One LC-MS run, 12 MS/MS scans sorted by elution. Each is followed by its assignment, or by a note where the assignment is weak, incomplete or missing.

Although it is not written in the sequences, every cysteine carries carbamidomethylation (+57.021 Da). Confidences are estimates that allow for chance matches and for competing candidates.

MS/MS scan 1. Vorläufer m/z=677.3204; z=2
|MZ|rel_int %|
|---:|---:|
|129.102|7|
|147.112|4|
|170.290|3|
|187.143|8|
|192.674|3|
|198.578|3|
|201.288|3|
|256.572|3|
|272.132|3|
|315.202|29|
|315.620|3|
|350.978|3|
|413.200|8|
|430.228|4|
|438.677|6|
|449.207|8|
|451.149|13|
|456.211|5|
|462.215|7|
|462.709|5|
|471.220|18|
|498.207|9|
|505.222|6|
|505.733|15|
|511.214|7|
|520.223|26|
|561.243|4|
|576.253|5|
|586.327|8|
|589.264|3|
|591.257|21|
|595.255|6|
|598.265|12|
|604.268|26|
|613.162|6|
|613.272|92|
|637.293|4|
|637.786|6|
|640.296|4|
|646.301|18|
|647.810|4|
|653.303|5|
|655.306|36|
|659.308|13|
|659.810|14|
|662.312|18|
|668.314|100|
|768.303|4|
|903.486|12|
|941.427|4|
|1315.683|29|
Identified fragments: no ion series assigned
Proposed sequence: unknown

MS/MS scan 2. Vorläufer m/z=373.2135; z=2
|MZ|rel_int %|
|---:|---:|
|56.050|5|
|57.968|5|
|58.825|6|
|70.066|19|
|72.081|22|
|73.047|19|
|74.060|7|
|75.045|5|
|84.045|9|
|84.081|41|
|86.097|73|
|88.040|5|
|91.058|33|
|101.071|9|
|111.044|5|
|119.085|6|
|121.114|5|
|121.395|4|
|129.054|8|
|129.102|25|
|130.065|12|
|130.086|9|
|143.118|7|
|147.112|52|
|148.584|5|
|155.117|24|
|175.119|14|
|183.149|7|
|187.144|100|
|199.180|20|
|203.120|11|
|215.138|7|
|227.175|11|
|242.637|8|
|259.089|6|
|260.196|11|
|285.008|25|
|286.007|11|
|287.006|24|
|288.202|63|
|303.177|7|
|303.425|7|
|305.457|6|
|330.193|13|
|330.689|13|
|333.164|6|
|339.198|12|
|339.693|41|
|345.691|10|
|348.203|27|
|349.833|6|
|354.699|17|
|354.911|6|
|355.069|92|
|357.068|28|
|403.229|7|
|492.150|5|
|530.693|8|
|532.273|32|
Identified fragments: no ion series assigned
Proposed sequence: not identified

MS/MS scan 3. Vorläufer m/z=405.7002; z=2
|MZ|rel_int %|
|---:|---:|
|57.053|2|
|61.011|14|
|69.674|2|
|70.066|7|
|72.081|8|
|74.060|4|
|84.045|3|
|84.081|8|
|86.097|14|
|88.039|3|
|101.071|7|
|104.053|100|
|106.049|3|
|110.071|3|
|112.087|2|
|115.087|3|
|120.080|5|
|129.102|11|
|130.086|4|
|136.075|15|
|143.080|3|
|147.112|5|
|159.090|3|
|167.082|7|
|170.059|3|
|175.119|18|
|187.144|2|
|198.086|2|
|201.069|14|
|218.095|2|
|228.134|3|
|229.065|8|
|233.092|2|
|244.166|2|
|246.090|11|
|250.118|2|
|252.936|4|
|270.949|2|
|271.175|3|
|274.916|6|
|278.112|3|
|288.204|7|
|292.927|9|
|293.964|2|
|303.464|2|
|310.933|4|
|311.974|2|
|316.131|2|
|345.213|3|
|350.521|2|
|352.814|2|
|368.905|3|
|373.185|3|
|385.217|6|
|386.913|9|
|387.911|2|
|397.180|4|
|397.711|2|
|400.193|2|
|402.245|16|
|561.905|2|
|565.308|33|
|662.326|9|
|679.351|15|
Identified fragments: no ion series assigned
Proposed sequence: none found

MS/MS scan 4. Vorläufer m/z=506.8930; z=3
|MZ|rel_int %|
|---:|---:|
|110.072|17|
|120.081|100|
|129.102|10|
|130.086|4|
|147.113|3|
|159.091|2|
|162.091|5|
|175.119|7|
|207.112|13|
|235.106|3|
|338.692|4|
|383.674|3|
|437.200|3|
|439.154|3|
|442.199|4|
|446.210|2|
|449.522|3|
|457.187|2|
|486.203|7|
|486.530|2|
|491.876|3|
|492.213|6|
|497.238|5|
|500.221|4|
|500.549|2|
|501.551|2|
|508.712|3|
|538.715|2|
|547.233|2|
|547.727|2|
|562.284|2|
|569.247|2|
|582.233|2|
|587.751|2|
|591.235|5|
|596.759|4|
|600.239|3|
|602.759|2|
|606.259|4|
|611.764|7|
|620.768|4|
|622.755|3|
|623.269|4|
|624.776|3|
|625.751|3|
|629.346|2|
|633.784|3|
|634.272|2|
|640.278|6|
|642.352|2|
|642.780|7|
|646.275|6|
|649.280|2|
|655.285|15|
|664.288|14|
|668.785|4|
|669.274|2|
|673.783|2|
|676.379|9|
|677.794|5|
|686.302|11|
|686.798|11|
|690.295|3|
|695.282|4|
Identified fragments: no ion series assigned
Proposed sequence: not identified

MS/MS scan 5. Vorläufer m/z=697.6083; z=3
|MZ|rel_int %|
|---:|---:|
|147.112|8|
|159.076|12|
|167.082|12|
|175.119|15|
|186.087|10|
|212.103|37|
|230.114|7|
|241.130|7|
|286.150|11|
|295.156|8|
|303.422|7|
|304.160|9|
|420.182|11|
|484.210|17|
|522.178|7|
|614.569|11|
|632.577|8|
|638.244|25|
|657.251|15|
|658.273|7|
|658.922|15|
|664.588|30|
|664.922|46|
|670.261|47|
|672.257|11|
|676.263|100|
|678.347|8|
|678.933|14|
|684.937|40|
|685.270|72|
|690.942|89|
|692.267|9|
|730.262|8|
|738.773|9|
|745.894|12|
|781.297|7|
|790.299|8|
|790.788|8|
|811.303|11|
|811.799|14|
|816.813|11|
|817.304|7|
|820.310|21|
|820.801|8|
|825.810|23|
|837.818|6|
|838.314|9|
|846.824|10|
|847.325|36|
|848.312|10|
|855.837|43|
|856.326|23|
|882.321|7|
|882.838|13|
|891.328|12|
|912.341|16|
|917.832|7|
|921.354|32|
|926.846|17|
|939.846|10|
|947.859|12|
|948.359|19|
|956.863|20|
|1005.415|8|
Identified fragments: no ion series assigned
Proposed sequence: no confident match

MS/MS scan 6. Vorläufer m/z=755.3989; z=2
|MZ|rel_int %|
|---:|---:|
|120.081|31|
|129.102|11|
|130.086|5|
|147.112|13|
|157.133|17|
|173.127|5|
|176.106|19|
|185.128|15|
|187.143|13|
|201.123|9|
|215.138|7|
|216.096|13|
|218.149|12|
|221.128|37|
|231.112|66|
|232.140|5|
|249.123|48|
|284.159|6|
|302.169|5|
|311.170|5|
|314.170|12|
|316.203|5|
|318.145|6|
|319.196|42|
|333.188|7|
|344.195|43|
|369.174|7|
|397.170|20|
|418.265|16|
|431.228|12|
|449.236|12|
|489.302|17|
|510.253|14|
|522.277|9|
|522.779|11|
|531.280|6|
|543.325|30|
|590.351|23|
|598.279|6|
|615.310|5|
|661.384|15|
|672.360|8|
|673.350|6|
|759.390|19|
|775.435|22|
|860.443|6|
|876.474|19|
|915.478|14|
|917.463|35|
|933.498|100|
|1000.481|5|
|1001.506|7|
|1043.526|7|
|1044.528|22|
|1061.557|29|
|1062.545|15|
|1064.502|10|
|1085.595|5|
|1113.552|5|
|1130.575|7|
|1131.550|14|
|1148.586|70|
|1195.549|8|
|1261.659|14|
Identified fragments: no ion series assigned
Proposed sequence: no confident match

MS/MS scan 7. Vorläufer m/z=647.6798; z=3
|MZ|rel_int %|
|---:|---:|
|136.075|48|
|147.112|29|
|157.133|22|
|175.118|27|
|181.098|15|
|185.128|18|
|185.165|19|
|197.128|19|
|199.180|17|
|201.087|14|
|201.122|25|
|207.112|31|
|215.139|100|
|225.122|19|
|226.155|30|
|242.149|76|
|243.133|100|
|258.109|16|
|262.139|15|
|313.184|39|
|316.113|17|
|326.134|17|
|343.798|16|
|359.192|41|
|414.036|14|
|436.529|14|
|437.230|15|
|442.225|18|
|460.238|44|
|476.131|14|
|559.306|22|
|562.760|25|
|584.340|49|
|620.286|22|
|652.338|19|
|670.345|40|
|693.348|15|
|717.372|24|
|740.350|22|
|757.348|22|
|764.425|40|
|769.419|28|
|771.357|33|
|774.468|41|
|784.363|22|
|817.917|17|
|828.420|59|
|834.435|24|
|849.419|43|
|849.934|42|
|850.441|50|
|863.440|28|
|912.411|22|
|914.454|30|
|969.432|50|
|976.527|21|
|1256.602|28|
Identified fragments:
147.112	y1
262.139	y2
460.238	y4
559.306	y5
849.934	y14++
914.454	y15++
243.133	b2
863.440	b7
442.225	y4-H2O
225.122	b2-H2O
215.139	a2
136.075	imm(Y)
850.441	y14++ 13C
Proposed sequence: IEYLDKTYEVKVPTDK
Probability: 90%
Modifications: none | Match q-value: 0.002 | Protein match: Iron hydroxamate-binding lipoprotein (BATR1942_19455, A0ABM5M3R6)
Probable second peptide in the scan: SFRYTEQGPVGLLTDKK, charge 3, m/z 647.01; its peaks: y7 774.468, b6 784.363, b7 912.411, b8 969.432

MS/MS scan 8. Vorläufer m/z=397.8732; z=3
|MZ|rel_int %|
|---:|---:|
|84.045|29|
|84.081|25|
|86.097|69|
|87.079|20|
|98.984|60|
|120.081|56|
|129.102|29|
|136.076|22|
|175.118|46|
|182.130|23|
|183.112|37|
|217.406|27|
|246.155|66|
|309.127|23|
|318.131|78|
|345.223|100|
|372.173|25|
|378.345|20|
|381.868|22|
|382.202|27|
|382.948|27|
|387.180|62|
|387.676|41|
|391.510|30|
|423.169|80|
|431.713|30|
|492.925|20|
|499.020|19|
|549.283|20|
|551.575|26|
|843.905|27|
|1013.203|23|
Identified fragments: no ion series assigned
Proposed sequence: unidentified

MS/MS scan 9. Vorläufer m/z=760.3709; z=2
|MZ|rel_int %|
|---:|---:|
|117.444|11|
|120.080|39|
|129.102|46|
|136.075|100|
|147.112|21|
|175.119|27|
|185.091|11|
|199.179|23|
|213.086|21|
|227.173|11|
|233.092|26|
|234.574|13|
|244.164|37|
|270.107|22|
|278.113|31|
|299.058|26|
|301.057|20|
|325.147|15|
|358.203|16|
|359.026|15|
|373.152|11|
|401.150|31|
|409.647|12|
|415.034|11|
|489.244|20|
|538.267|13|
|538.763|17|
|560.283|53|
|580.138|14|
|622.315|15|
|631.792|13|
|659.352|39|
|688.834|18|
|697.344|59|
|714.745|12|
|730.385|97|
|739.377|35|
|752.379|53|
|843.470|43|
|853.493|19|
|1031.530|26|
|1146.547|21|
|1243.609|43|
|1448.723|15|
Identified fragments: no ion series assigned
Proposed sequence: not identified

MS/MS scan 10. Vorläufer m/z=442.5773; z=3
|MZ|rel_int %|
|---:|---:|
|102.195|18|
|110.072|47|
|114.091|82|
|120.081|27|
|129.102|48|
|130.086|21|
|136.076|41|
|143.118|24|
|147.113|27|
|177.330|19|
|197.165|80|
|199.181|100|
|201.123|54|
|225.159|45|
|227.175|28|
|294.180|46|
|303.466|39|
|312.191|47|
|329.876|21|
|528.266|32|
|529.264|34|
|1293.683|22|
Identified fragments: no ion series assigned
Proposed sequence: unidentified

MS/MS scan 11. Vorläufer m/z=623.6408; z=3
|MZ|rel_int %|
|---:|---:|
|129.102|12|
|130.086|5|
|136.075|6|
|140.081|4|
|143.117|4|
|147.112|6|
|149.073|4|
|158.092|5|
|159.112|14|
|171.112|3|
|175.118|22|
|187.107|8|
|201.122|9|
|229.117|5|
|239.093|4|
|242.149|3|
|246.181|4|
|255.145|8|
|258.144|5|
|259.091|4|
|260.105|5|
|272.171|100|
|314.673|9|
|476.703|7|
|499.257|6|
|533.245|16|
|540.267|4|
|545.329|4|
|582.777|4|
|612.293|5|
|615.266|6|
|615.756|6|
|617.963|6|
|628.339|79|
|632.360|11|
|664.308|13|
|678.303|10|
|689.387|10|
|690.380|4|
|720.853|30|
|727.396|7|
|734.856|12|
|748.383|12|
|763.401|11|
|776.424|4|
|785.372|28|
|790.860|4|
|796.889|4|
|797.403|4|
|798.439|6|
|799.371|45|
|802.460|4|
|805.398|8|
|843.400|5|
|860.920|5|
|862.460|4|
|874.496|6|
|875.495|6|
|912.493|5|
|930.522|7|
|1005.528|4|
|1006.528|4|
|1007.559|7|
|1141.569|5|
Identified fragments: no ion series assigned
Proposed sequence: not identified

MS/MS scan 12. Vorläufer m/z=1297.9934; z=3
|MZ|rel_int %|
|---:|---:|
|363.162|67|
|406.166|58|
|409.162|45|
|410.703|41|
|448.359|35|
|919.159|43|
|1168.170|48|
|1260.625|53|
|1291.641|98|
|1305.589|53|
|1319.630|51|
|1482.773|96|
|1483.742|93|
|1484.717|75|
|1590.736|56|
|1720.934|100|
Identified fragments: no ion series assigned
Proposed sequence: none found

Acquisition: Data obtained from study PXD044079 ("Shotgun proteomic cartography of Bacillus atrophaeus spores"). Derived from Bacillus atrophaeus ATCC 9372. The sample: strain: ATCC 9372; material: spores; extract: SDS-PAGE single band, trypsin digest. Protease for the digest: trypsin. Instrument = Q Exactive HF.